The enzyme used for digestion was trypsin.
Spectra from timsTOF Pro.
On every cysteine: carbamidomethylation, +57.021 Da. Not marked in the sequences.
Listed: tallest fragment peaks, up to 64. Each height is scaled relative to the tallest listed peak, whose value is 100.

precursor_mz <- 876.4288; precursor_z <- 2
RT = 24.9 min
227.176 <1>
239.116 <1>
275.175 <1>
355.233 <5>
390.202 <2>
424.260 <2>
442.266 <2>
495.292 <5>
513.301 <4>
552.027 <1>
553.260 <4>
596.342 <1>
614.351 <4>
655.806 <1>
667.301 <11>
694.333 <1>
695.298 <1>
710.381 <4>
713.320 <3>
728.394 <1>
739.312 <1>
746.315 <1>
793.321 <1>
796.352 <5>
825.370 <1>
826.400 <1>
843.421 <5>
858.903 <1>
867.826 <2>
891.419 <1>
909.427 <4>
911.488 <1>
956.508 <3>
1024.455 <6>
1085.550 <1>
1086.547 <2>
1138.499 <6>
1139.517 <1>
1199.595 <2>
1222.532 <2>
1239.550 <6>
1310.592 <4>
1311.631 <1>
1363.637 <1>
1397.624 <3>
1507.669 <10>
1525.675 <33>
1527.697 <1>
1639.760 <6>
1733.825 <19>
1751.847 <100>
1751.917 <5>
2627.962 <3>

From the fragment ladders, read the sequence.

From precursor m/z 876.4288 and charge 2+, the neutral mass comes to 1750.843 Da.

Stepping through the y ions from the C-terminus, beginning from water plus a proton (19.018):
y2 275.175: +256.157 = a gap (could be K + Q, in either order)
y3 390.202: +115.027 = D
y4 553.260: +163.058 = Y
y5 667.301: +114.041 = N
y6 796.352: +129.051 = E
y7 909.427: +113.075 = L/I
y8 1024.455: +115.028 = D
y9 1138.499: +114.044 = N
y10 1239.550: +101.051 = T
y11 1310.592: +71.042 = A
y12 1397.624: +87.032 = S
y13 1525.675: +128.051 = Q
Gap from the last y ion to MH+: 226.18 = a gap consistent with L/I + L/I

We read the b series from the N-terminus, starting from a proton (1.007):
b2 227.176: +226.169 = a gap consistent with L/I + L/I
b3 355.233: +128.057 = Q
b4 442.266: +87.033 = S
b5 513.301: +71.035 = A
b6 614.351: +101.050 = T
b7 728.394: +114.043 = N
b8 843.421: +115.027 = D
b9 956.508: +113.087 = L/I
b10 1085.550: +129.042 = E
b11 1199.595: +114.045 = N

What the steps support is [gap 226.169]QSATNDLENYD[gap 256.157]; they leave the rest open. L = Leu or Ile.

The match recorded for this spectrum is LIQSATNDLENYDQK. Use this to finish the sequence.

LI weighs 226.168, for the gap of 226.169.
QK weighs 256.154, for the gap of 256.157.
The whole peptide comes to 1750.837 Da, against 1750.843 measured.

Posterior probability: 99%
Assignments:
1751.847 → prec
1525.675 → y13
667.301 → y5
1507.669 → y13-H2O
1024.455 → y8
1239.550 → y10
1138.499 → y9
495.292 → b5-H2O
355.233 → b3
843.421 → b8
796.352 → y6
513.301 → b5
710.381 → b7-H2O
909.427 → y7
553.260 → y4
614.351 → b6
1310.592 → y11
1397.624 → y12
956.508 → b9
1222.532 → y10-NH3
1199.595 → b11
442.266 → b4
390.202 → y3
1086.547 → b10 iso1
424.260 → b4-H2O
1085.550 → b10
728.394 → b7
275.175 → y2
891.419 → y7-H2O
596.342 → b6-H2O
227.176 → b2
655.806 → y11^2
826.400 → b8-NH3